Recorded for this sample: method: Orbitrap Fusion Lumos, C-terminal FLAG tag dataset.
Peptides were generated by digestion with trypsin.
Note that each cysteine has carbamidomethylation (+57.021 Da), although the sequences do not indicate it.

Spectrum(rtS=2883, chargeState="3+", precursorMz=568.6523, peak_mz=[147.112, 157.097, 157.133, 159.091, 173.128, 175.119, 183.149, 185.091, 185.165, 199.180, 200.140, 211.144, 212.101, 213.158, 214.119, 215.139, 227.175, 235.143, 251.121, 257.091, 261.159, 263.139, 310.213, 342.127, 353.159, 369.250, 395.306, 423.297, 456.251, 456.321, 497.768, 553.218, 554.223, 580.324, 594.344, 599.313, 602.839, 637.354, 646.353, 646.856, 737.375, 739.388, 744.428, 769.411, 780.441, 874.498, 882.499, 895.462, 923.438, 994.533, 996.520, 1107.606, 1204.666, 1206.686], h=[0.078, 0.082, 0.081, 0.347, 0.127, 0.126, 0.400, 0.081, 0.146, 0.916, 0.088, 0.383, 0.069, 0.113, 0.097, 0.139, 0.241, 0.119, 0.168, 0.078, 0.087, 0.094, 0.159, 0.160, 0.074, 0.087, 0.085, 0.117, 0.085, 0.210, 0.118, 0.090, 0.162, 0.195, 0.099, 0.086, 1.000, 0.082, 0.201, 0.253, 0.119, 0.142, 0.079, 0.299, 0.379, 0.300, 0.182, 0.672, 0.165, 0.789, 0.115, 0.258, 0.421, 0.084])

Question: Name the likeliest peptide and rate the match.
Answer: IIWSPIVDSLYNKR
Estimated confidence: secure
Other candidates: n/a

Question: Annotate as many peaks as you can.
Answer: y1 (175.12); y4 (580.32); y6 (780.44); y7 (895.46); y8 (994.53); y8^2 (497.77); y9 (1107.61); y10 (1204.67); y10^2 (602.84); y11^2 (646.35); y12^2 (739.39); b2 (227.18); y11-H2O^2 (637.35); a2 (199.18); int. SP-CO (157.10); int. PI-CO (183.15); int. SP (185.09); int. IV-CO (185.17); int. PI (211.14); int. IV (213.16); int. PIV (310.21); Imm-W (159.09); y11^2 iso1 (646.86)

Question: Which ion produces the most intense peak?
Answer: The m/z 602.839 peak is y10^2, meaning the last 10 residues (PIVDSLYNKR), charge 2+.